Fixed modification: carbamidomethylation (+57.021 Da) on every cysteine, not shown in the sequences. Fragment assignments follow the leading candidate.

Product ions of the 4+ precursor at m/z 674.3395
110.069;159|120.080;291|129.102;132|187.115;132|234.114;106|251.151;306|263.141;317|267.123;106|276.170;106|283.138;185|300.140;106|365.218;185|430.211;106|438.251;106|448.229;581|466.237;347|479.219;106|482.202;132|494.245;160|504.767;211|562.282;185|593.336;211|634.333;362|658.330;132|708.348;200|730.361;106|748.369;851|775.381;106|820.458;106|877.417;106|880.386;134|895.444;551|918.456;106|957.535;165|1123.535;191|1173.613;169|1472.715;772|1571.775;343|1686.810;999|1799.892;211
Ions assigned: 365.22 y3 +AFK, 593.34 y5 +VE, 820.46 y7 +QV, 708.35 y13^2+, 1472.72 y14 +G, 1571.78 y15 +V, 1686.81 y16 +D, 1799.89 y17 +L, 251.15 b2 +LH, 466.24 b5 +GGT, 634.33 b7 +PA, 748.37 b8 +N, 895.44 b9 +F, 448.23 b9^2+, 504.77 b10^2+ +L, 1123.54 b11 +D, 562.28 b11^2+, 129.10 y1-18, 276.17 y2-18, 730.36 b8-18, 877.42 b9-18, 283.14 internal PAN, 430.21 internal PANF, 482.20 internal SEHQ, 110.07 imm. H, 120.08 imm. F
Rank 1: LHGGTPANFLDVGGNASEHQVVEAFK
Reliability: firm
Runners-up: -
Modified residues: none; Chemical formula: C119H180N34O38; Monoisotopic mass: 2693.3198 Da; Precursor mass error: +3.4 ppm; Matched intensity: 80%; Cleavages seen: 12 of 25; Precursor neutral mass: 2693.329 Da; Residues the ladder does not order: L1-H2, G3-T5, P6-A7, G14-H19, Q20-V21, V22-E23, A24-K26

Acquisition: Taxonomy: Arabidopsis thaliana. Proteins were subjected to digestion with trypsin. Source instrument: TripleTOF 5600.